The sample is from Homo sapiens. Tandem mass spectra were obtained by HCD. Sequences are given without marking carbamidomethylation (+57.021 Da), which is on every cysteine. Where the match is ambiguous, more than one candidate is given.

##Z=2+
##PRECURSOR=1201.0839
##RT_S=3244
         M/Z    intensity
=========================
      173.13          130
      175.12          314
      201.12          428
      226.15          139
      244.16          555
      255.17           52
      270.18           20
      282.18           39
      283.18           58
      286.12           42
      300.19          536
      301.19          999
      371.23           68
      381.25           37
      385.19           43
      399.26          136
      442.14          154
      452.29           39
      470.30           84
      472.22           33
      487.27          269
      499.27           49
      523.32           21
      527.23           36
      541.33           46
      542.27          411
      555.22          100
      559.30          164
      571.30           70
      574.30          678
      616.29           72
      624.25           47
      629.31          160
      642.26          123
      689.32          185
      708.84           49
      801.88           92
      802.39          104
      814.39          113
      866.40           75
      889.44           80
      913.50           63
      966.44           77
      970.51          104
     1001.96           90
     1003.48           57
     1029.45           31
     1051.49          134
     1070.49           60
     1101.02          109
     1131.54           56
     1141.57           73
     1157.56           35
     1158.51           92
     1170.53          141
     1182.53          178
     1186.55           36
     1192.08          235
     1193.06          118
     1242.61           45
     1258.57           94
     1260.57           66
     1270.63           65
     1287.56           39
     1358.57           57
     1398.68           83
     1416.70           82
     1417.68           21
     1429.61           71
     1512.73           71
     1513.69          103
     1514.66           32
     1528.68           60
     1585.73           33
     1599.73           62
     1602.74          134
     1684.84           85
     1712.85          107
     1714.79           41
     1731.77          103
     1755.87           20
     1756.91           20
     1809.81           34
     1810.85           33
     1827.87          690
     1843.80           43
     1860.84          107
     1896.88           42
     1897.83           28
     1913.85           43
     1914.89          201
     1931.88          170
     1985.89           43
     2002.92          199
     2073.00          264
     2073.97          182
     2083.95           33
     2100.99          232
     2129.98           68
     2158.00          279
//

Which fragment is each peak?
y2: 244.16
y3: 301.19
y4: 487.27
y5: 574.30
y6: 689.32
y8: 889.44
y9: 1003.48
y10: 1131.54
y11: 1260.57
y12: 1416.70
y12^2: 708.84
y14: 1602.74
y14^2: 801.88
y15: 1731.77
y15^2: 866.40
y16: 1860.84
y17: 1931.88
y17^2: 966.44
y18: 2002.92
y18^2: 1001.96
y19^2: 1051.49
y20^2: 1101.02
y21^2: 1157.56
b2: 201.12
b3: 300.19
b4: 399.26
b5: 470.30
b6: 541.33
b11: 1141.57
b11^2: 571.30
b12: 1270.63
b13: 1398.68
b14: 1512.73
b15: 1599.73
b16: 1712.85
b17: 1827.87
b18: 1914.89
b19: 2100.99
b20: 2158.00
y2-H2O: 226.15
y3-H2O: 283.18
y13-NH3: 1528.68
y14-NH3: 1585.73
y15-NH3: 1714.79
y16-NH3: 1843.80
y17-H2O: 1913.85
y18-NH3: 1985.89
b3-H2O: 282.18
b4-H2O: 381.25
b5-H2O: 452.29
b6-H2O: 523.32
b17-NH3: 1810.85
b18-H2O: 1896.88
b19-NH3: 2083.95
b20-H2O^2: 1070.49
a2: 173.13
a16: 1684.84
a19: 2073.00
precursor-H2O^2: 1192.08
int. VVA: 270.18

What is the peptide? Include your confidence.
SLVVAAEEGEREQNSLDSWGPK - 99%

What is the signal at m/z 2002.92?
m/z 2002.92 = y18; the last 18 residues (AAEEGEREQNSLDSWGPK), charge 1+.

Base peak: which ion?
The m/z 301.19 peak is y3, meaning the last 3 residues (GPK), charge 1+.

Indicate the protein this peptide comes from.
Integrin alpha-IIb (ITGA2B, P08514), residues 789 to 810.

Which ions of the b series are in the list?
b2, b3, b4, b5, b6, b11, b12, b13, b14, b15, b16, b17, b18, b19 and b20.